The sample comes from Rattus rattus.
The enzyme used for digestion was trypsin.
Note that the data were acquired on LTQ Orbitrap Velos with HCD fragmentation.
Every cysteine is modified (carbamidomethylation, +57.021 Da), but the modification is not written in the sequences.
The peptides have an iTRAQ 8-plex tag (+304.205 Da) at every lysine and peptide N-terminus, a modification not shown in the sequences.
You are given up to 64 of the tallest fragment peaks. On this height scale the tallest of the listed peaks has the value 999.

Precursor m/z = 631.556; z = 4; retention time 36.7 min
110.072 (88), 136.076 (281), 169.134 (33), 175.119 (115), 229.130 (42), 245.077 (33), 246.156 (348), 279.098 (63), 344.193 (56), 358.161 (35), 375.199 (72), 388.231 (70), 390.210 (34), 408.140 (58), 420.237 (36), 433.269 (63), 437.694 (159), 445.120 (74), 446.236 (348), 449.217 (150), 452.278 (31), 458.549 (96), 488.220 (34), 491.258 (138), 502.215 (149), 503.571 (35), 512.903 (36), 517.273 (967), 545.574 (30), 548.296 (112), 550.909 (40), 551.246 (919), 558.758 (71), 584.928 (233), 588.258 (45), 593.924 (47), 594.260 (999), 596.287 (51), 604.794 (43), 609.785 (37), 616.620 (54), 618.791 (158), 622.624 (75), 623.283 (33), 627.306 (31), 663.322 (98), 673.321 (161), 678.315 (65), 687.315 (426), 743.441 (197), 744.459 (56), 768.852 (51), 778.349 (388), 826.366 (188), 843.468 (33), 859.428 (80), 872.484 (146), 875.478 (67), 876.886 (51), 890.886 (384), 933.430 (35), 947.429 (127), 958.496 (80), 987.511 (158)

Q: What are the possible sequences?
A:
1. QDDDQRSSHYDELLAAEAR (confidence 0.99)

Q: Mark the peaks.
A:
110.072	immonium H
136.076	immonium Y
175.119	y1
229.130	y2-NH3
245.077	int DE
246.156	y2
279.098	int YD
358.161	int DEL
375.199	y3
408.140	int YDE
433.269	b1
446.236	y4
458.549	b9(3+)
512.903	b10(3+)
517.273	y5
548.296	b2
551.246	b11(3+)
594.260	b12(3+)
609.785	b8-H2O(2+)
618.791	b8(2+)
663.322	b3
678.315	b9-H2O(2+)
687.315	b9(2+)
743.441	y7
768.852	b10(2+)
778.349	b4
826.366	b11(2+)
872.484	y8
890.886	b12(2+)
947.429	b13(2+)
987.511	y9

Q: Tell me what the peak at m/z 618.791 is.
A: m/z 618.791: b8(2+), the first 8 residues (QDDDQRSS), charge 2+.

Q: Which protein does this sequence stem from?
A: Staphylococcal nuclease domain-containing protein 1 (Snd1, Q66X93, Rattus norvegicus), residues 466 to 484.

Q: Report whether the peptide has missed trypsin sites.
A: 1 skipped, after R6.